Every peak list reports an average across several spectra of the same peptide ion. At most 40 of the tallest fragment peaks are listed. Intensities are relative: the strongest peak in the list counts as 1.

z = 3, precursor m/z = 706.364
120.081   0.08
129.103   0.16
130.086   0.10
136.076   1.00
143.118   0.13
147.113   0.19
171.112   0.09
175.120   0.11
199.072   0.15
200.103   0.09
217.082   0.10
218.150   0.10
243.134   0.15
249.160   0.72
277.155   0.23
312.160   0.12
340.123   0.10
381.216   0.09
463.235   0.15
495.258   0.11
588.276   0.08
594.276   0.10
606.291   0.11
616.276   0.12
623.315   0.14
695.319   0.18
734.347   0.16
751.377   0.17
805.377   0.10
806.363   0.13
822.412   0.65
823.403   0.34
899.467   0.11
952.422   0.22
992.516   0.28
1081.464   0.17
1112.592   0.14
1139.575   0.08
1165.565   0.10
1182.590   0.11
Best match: YLS(carb)DHPKLQGIAQQNSFK 99%
Modifications: carbamylation on S3
Elemental formula: C94H145N27O29
Calculated monoisotopic mass: 2116.0702 Da
Bonds covered: 9 of 17
Marked peaks: 120.081 (imm F), 129.103 (y1-H2O), 130.086 (y1-NH3), 136.076 (imm Y), 143.118 (int GI-CO), 147.113 (y1), 171.112 (int GI), 200.103 (int AQ), 249.160 (a2), 277.155 (b2), 312.160 (y5(2+)), 381.216 (y3), 495.258 (y4), 606.291 (y5-NH3), 623.315 (y5), 734.347 (y6-NH3), 751.377 (y6), 805.377 (y7-NH3), 822.412 (y7), 823.403 (y7+i), 992.516 (y9), 1165.565 (b10-NH3), 1182.590 (b10)

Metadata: Source organism: Escherichia coli. The data were collected using HCD fragmentation.